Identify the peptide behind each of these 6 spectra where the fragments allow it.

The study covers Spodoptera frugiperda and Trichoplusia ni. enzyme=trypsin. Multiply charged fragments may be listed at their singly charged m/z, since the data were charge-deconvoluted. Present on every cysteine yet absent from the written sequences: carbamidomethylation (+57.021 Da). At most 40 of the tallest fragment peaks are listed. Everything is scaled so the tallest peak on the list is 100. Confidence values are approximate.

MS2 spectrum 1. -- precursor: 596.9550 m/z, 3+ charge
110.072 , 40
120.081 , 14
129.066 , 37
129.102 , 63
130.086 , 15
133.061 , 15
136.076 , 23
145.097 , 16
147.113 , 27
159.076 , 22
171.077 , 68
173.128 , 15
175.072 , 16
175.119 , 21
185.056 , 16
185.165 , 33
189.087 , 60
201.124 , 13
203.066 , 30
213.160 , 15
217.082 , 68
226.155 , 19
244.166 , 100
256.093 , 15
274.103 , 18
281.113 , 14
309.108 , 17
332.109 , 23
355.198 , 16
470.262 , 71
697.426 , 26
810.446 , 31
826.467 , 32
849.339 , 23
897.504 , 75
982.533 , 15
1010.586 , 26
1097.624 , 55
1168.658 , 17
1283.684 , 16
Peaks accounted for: 129.102 = y1-18, 130.086 = y1-17, 147.113 = y1, 159.076 = internal-AS, 173.128 = internal-SL-28, 175.072 = internal-SS, 185.056 = internal-DS-18, 189.087 = a2, 201.124 = internal-SL, 203.066 = internal-DS, 217.082 = b2, 226.155 = y2-18, 244.166 = y2, 256.093 = internal-SN[+0.9840]A-18, 274.103 = internal-SN[+0.9840]A, 332.109 = b3, 355.198 = y3-18, 470.262 = y4, 697.426 = y6, 826.467 = y7, 897.504 = y8, 1010.586 = y9, 1097.624 = y10, 1168.658 = y11, 1283.684 = y12
Match: TDDSSN[+0.9840]ASLAEVKPEPK
Probability correct: 95%
Alternatives: none found
Formula: C74H121N19O32
Precursor mass error: +0.4 ppm
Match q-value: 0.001
Observed mass: 1787.843 Da

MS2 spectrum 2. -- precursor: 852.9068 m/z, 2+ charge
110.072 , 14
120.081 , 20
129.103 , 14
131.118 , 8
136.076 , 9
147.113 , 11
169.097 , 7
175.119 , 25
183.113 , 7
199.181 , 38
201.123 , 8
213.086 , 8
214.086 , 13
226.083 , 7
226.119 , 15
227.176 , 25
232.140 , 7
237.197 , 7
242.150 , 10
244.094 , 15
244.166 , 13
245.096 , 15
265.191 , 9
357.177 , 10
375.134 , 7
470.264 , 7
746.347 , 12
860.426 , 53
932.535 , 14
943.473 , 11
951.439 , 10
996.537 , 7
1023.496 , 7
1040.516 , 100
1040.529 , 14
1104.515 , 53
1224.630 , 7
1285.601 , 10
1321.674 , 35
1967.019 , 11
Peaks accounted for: 175.119 = y1, 199.181 = a2, 227.176 = b2, 357.177 = internal-LEN, 375.134 = internal-ENM, 470.264 = b4, 746.347 = y5-17, 860.426 = y6, 1040.516 = y8-64, 1104.515 = y8, 1285.601 = y10-64
Match: LLENMPM[+15.9949]PW[+31.9898]EQIR
Probability correct: 35%
Alternatives: none found
Observed mass: 1703.799 Da

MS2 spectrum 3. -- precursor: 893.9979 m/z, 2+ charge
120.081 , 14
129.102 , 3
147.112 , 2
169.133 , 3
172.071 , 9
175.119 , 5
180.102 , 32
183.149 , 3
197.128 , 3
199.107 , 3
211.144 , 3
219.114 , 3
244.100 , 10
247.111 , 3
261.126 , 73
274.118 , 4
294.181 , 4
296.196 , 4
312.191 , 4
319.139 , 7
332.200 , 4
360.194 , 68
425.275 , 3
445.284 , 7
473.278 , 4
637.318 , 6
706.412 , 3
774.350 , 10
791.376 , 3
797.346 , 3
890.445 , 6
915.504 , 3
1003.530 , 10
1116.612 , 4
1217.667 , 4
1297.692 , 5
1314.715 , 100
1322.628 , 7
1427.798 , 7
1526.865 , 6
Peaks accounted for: 172.071 = internal-NG, 175.119 = y1, 183.149 = internal-IP-28, 197.128 = b2-64, 199.107 = internal-PT, 211.144 = internal-IP, 219.114 = internal-M[+15.9949]V-28, 247.111 = internal-M[+15.9949]V, 261.126 = b2, 294.181 = internal-IPT-18, 296.196 = b3-64, 312.191 = internal-IPT, 332.200 = a3, 360.194 = b3, 425.275 = internal-IPTI, 445.284 = a4, 473.278 = b4, 774.350 = y6-17, 791.376 = y6, 890.445 = y7, 1003.530 = y8, 1116.612 = y9, 1217.667 = y10, 1297.692 = y11-17, 1314.715 = y11, 1427.798 = y12, 1526.865 = y13
Match: LM[+15.9949]VIPTIIVW[+31.9898]NGVQR
Probability correct: 85%
Alternatives: none found
Formula: C81H135N21O22S
Precursor mass error: +0.1 ppm
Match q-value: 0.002
Observed mass: 1785.981 Da

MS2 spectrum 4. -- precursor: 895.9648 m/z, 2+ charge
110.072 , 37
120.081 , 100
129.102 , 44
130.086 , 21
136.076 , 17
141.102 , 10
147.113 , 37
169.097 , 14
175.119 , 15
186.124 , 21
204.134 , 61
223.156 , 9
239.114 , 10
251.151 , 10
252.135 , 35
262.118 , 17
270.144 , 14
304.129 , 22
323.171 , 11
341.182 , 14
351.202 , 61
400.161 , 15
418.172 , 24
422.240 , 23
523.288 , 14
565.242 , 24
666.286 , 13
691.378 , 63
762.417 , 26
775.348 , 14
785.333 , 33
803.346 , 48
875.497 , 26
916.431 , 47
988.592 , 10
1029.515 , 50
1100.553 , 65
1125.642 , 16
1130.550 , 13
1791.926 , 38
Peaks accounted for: 110.072 = imm. H, 120.081 = imm. F, 129.102 = y1-18, 130.086 = y1-17, 141.102 = internal-AP-28, 147.113 = y1, 169.097 = internal-AP, 186.124 = y2-18, 204.134 = y2, 223.156 = internal-HI-28, 239.114 = internal-TH, 251.151 = internal-HI, 252.135 = internal-PAT-18, 262.118 = internal-FN, 270.144 = internal-PAT, 304.129 = b2, 341.182 = internal-APAT, 351.202 = y3, 400.161 = b3-18, 418.172 = b3, 422.240 = y4, 523.288 = y5, 565.242 = b4, 666.286 = b5, 691.378 = y7, 762.417 = y8, 775.348 = a6, 785.333 = b6-18, 803.346 = b6, 875.497 = y9, 916.431 = b7, 988.592 = y10, 1029.515 = b8, 1100.553 = b9, 1125.642 = y11
Match: [+27.9949]-QFNFTHILAPATAFGK
Probability correct: 90%
Alternatives: none found
Formula: C85H123N21O22
Precursor mass error: -0.1 ppm
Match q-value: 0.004
Observed mass: 1789.915 Da

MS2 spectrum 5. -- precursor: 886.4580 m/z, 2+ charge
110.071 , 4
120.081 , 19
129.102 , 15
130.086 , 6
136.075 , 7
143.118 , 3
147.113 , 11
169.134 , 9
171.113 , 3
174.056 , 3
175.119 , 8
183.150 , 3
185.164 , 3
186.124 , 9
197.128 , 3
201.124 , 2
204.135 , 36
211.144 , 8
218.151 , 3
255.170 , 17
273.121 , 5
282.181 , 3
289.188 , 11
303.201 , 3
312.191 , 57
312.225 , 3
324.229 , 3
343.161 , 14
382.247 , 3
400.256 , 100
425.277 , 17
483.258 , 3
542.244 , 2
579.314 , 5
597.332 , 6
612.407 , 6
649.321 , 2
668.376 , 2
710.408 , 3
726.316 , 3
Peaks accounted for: 129.102 = y1-18, 130.086 = y1-17, 143.118 = internal-LG-28, 147.113 = y1, 169.134 = internal-PV-28, 171.113 = internal-LG, 183.150 = internal-IP-28, 186.124 = y2-18, 197.128 = internal-PV, 204.135 = y2, 211.144 = internal-IP, 255.170 = b2, 303.201 = y3, 312.191 = b3, 343.161 = internal-GLGD, 382.247 = y4-18, 400.256 = y4, 425.277 = b4, 579.314 = b6-18, 710.408 = b7
Match: [+27.9949]-ILGLGDLGACGM[+15.9949]GIPVGK
Probability correct: 90%
Alternatives: none found
Formula: C76H130N20O24S2
Precursor mass error: +0.3 ppm
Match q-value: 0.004
Observed mass: 1770.901 Da

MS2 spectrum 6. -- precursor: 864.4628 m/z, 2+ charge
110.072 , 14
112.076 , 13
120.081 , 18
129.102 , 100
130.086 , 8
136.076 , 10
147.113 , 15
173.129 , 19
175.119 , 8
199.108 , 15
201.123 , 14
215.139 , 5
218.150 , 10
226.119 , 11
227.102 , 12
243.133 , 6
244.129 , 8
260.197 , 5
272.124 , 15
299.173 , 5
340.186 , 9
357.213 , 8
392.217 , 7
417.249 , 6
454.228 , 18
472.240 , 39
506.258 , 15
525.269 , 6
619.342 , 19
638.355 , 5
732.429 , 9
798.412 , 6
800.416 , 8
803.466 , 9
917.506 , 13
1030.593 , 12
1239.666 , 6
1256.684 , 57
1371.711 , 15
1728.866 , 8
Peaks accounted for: 129.102 = y1-18, 130.086 = y1-17, 147.113 = y1, 199.108 = internal-PE-28, 201.123 = a2, 215.139 = internal-EL-28, 218.150 = y2, 227.102 = internal-PE, 243.133 = internal-EL, 244.129 = internal-KD, 299.173 = internal-LNA, 340.186 = b3-17, 357.213 = b3, 392.217 = y4, 454.228 = b4-18, 472.240 = b4, 506.258 = y5, 525.269 = internal-PELNA, 619.342 = y6, 638.355 = internal-PELNAL, 732.429 = y7, 803.466 = y8, 917.506 = y9, 1030.593 = y10, 1239.666 = y12-17, 1256.684 = y12, 1371.711 = y13
Match: [+27.9949]-SIKDPELNALLNSSAK
Probability correct: 85%
Alternatives: none found
Formula: C74H126N20O27
Precursor mass error: +0.5 ppm
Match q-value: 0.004
Observed mass: 1726.911 Da